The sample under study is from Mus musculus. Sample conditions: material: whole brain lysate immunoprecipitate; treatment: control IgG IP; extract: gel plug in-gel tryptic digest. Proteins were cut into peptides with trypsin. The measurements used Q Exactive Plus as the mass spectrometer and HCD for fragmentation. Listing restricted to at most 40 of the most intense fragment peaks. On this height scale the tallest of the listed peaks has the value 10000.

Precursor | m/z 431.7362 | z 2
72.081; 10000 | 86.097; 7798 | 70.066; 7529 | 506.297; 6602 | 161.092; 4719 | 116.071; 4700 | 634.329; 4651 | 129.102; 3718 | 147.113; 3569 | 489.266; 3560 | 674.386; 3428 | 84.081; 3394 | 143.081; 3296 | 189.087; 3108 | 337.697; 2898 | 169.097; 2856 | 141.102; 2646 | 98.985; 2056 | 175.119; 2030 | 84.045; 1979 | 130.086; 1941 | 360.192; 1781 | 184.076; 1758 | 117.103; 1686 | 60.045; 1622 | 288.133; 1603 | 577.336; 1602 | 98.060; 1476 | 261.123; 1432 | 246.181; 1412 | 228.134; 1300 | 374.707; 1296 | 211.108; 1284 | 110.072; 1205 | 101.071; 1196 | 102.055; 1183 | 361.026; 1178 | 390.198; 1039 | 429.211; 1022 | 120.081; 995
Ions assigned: 147.113 y1, 246.181 y2, 506.297 y4, 577.336 y5, 674.386 y6, 337.697 y6^2, 189.087 b2, 129.102 y1-H2O, 130.086 y1-NH3, 489.266 y4-NH3, 60.045 a1, 161.092 a2, 141.102 int(PA-CO), 169.097 int(PA), 261.123 int(PY), 360.192 int(PYV), 429.211 int(PAPY), 70.066 imm P, 72.081 imm V, 84.081 imm K-NH3
Best match: STPAPYVK
Match probability: 0.99
Calculated mass: 861.4596 Da; Taxon: Mus musculus; Neutral mass: 861.458 Da; Order not fixed by the main ion series: S1-T2, P5-Y6